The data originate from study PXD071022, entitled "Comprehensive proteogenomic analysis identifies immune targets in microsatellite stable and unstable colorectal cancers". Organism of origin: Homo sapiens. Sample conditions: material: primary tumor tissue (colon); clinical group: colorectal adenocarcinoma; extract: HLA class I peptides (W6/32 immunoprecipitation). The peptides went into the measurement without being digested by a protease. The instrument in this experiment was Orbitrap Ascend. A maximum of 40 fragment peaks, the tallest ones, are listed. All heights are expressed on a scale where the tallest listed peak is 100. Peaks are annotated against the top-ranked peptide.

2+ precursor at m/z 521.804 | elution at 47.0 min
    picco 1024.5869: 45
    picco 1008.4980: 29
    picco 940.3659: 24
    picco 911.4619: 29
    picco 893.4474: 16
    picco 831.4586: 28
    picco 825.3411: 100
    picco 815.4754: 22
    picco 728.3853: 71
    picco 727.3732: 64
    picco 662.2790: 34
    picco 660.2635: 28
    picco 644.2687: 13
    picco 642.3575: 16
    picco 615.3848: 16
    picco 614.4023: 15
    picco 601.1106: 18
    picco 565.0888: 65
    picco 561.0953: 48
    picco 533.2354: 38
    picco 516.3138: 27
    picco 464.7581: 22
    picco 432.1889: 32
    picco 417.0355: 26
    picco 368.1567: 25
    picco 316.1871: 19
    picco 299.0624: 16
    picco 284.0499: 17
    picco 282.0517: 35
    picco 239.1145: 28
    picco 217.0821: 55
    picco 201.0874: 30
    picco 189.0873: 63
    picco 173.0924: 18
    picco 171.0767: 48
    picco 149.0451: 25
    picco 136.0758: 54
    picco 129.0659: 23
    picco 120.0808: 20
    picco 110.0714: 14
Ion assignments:
614.40	y6
815.48	y8 +NS
Top candidate: QVNSGGVLLR
Est. probability: 60%
Observed mass: 1041.593 Da